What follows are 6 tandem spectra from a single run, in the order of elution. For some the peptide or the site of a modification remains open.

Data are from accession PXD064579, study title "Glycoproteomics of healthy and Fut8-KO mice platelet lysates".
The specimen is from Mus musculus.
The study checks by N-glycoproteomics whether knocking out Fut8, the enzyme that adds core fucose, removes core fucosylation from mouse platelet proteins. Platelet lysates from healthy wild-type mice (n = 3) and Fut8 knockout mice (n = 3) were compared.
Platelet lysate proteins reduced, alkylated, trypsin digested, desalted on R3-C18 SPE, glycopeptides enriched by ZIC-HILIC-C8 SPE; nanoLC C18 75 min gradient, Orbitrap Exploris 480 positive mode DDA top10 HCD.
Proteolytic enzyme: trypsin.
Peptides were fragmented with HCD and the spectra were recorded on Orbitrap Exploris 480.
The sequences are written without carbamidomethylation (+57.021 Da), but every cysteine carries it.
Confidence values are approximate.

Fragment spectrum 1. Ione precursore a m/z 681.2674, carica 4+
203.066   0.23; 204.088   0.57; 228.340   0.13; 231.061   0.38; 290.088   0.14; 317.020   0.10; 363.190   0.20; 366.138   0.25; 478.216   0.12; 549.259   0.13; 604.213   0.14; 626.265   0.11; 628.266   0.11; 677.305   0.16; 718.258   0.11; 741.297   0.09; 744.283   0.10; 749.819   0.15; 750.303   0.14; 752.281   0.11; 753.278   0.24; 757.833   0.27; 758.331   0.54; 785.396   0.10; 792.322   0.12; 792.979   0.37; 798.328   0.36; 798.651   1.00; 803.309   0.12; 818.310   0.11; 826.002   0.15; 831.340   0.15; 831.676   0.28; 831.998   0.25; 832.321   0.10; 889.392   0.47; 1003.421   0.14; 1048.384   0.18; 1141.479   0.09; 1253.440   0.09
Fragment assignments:
mz,ion
363.190,y3
478.216,y4
549.259,y5
677.305,y6
792.322,y7
889.392,y8
1141.479,y10
628.266,y11^2
758.331,y13^2
831.340,y21^3
231.061,b2
818.310,b7
604.213,b10^2
749.819,y13-NH3^2
203.066,a2
831.676,y21^3 13C
Putative peptide: DDVGDRCDNCPYNHN[Deamidated]PDQADTDK (about even, 40%); or DDVGDRCDNCPYNHNPDQADTDK with an M+1 precursor (less likely, 25%); or DDVGDRCDNCPYN[Deamidated]HNPDQADTDK (less likely, 20%); or DDVGDRCDN[Deamidated]CPYNHNPDQADTDK (less likely, 5%)
Measured neutral mass: 2721.040 Da

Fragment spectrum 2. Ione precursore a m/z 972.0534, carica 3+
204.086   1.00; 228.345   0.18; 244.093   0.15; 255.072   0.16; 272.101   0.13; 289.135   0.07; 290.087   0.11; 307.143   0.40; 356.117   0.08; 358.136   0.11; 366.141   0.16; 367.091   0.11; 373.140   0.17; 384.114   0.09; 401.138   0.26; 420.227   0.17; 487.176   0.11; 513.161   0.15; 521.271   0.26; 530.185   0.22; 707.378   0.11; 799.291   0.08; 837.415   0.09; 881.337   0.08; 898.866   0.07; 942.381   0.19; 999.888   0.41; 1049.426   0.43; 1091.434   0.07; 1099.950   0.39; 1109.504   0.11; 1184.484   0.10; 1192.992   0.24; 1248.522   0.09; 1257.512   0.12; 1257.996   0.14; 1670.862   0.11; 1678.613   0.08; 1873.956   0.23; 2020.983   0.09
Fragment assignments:
mz,ion
307.143,y2
420.227,y3
521.271,y4
707.378,y6
1109.504,y9
898.866,y14^2
942.381,y15^2
999.888,y16^2
1049.426,y17^2
1099.950,y18^2
1192.992,y19^2
1257.512,y20^2
272.101,b2
401.138,b3
530.185,b4
289.135,y2-H2O
1091.434,y18-NH3^2
1184.484,y19-NH3^2
1248.522,y20-H2O^2
255.072,b2-NH3
384.114,b3-NH3
513.161,b4-NH3
799.291,b6-H2O
373.140,a3
244.093,internal-NE
Putative peptide: [Carbamyl]-NNEEWTVDSCTECHCQNSVTICK (about even, 60%)
Measured neutral mass: 2913.138 Da

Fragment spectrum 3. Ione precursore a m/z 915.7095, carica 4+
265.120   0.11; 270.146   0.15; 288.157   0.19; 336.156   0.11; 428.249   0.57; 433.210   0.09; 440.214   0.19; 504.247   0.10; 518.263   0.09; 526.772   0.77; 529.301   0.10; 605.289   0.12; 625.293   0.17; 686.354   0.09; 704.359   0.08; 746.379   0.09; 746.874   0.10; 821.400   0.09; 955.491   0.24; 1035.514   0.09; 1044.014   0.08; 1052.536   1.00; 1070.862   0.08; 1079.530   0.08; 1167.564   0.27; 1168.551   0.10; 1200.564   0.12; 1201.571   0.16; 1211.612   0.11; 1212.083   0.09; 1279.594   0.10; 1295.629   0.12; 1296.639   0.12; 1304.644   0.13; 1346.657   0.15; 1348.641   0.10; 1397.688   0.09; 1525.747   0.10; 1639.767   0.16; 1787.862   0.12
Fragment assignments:
mz,ion
428.249,y4
529.301,y5
955.491,y9
1052.536,y10
526.772,y10^2
1167.564,y11
1295.629,y12
746.379,y14^2
288.157,b3
1035.514,y10-NH3
518.263,y10-NH3^2
270.146,b3-H2O
433.210,b4-H2O
504.247,b5-H2O
605.289,b6-H2O
704.359,b7-H2O
265.120,internal-TY
336.156,internal-TYA
440.214,internal-PVQD
625.293,internal-PPNSQT
746.874,y14^2 13C
1296.639,y12 13C
Putative peptide: SVTYATVVFPGGDKGKIASCEPVQDPPNSQTPPSK with an M+1 precursor (about even, 60%)
Measured neutral mass: 3658.809 Da (M+1 peak)

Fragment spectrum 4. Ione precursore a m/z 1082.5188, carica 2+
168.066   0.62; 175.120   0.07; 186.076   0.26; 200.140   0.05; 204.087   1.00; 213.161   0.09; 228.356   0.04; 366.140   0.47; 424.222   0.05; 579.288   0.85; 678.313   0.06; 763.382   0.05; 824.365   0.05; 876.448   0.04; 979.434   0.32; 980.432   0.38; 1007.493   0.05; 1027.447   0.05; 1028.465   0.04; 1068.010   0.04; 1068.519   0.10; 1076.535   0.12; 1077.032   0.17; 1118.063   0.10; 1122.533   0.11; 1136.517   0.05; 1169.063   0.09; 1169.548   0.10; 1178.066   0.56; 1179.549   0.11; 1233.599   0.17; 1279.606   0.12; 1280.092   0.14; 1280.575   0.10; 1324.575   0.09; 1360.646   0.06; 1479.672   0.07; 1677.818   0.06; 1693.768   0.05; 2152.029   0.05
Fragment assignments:
mz,ion
579.288,y6
979.434,y10
213.161,b2
1068.519,b11-H2O
980.432,y10 13C
Putative peptide: LVVCGPSQSTGVPGMDPPSAAH (about even, 60%)
Measured neutral mass: 2163.023 Da

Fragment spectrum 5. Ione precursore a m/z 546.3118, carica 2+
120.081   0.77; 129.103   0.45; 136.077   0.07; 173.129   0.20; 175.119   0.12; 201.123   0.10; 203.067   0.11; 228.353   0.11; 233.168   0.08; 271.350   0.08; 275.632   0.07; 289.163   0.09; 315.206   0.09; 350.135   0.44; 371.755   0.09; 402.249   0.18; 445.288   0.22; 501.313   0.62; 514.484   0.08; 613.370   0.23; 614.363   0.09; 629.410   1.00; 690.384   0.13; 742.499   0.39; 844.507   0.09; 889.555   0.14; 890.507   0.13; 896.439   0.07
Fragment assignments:
mz,ion
175.119,y1
289.163,y2
402.249,y3
501.313,y4
629.410,y5
315.206,y5^2
742.499,y6
371.755,y6^2
889.555,y7
445.288,y7^2
203.067,b2
350.135,b3
690.384,b6
120.081,imm(F)
Putative peptide: SDFLKVLNR (almost certain, 99%)
PTMs: none; Precursor mass error: -4.1 ppm; Measured neutral mass: 1090.609 Da

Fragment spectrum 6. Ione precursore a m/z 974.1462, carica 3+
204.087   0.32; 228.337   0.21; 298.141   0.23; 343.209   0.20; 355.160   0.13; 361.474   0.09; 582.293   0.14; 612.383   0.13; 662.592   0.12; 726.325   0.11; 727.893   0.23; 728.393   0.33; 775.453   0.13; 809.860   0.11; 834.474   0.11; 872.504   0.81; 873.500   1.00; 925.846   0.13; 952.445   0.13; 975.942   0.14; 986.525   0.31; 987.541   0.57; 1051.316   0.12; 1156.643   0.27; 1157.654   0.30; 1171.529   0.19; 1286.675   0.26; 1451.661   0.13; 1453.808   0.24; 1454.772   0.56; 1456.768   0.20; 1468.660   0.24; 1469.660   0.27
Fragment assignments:
mz,ion
343.209,y3
612.383,y6
775.453,y7
872.504,y8
987.541,y9
1157.654,y11
1286.675,y12
1454.772,y14
727.893,y14^2
298.141,internal-PEA
728.393,y14^2 13C
Putative peptide: AGGSNGGSGNKPQGPEAPAEGLN[Deamidated]PYGLVAPR (highly likely, 90%)
PTMs: deamidation on N23; Precursor mass error: +1.9 ppm; Measured neutral mass: 2919.417 Da